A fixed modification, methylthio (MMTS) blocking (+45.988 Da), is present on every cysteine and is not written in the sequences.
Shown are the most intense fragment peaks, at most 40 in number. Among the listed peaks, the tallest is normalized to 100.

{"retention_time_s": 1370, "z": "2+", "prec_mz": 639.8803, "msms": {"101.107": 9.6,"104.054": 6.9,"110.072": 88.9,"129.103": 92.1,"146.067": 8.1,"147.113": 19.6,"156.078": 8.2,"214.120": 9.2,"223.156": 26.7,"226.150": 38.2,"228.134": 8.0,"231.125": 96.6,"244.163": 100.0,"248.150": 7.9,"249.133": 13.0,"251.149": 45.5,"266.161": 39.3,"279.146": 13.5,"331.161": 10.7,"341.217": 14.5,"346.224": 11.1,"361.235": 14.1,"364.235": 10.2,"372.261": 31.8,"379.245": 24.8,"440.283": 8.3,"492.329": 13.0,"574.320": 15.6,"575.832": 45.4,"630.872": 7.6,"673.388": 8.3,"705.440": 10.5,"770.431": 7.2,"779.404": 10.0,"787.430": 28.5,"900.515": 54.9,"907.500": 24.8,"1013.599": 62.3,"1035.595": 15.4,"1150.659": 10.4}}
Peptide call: KHLINVSDKPK
ID confidence: confident, 99%
Could also be: none
PTMs: none
Calculated monoisotopic mass: 1277.7456 Da
Error: +0.4 ppm
Share of listed intensity explained: 81%
Residues the ladder does not order: S7-D8
Peak assignments:
mz,ion
101.107,a1
110.072,immonium H
129.103,y1-H2O
147.113,y1
214.120,internal NV
223.156,internal HL-CO
228.134,internal IN
244.163,y2
248.150,b2-H2O
249.133,b2-NH3
251.149,internal HL
266.161,b2
331.161,internal SDK
341.217,internal LIN
361.235,b3-H2O
364.235,internal HLI
372.261,y3
379.245,b3
492.329,b4
574.320,y5
575.832,y10 2+
630.872,prec-H2O 2+
673.388,y6
705.440,b6
787.430,y7
900.515,y8
907.500,b8
1013.599,y9
1035.595,b9
1150.659,y10

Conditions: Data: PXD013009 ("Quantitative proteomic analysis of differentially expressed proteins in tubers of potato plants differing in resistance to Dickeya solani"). Sample source (organism): Solanum tuberosum. Sample details: material: tuber tissue. The proteins had been digested by trypsin. Data were collected on Q Exactive.